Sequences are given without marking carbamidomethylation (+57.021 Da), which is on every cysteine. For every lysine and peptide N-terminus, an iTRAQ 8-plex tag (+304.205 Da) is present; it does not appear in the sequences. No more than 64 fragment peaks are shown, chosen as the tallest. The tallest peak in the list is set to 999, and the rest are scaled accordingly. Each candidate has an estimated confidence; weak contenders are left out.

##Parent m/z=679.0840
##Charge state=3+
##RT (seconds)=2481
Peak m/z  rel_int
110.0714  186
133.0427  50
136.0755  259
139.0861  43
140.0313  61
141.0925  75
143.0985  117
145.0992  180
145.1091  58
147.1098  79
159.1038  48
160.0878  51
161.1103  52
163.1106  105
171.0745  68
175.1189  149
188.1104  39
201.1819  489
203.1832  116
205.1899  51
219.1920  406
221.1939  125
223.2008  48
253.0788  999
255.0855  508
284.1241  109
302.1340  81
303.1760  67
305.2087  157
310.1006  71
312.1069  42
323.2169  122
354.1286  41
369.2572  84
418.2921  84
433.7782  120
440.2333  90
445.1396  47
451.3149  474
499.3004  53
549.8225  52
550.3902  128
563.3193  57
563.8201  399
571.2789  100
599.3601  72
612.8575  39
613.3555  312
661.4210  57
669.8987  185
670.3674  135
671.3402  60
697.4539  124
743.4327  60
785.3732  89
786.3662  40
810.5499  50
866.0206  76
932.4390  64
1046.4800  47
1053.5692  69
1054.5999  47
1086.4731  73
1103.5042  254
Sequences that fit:
* KEMEVIFVK | 0.99
Mods: only the fixed ones
Formula: C73[13C]21H159N20[15N]3O23S
Mass error: -0.7 ppm
Intensity explained: 23%
Bond coverage: 8 of 8
Protein: Laminin subunit beta-1 (C7M84_007646, A0A423TBN1)
Location: 1586-1594
Taxon: Penaeus vannamei
Observed mass: 2034.230 Da
Termini: one end was not made by the enzyme
Residues whose order the peaks leave open: none
Peak annotations: 451.3149: y1; 550.3902: y2; 697.4539: y3; 810.5499: y4; 369.2572: b1^2+; 433.7782: b2^2+; 499.3004: b3^2+; 563.8201: b4^2+; 613.3555: b5^2+; 669.8987: b6^2+; 743.4327: b7^2+

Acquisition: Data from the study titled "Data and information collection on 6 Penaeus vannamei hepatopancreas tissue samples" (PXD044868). Organism: Penaeus vannamei. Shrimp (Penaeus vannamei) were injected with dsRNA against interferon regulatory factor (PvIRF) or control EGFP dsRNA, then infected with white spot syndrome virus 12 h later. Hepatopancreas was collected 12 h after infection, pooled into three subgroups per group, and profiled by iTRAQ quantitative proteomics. The sample: material: hepatopancreas; treatment: white spot syndrome virus infection; time: 12 h post infection. Digestion of the proteins employed trypsin. Analysis was carried out on Q Exactive HF.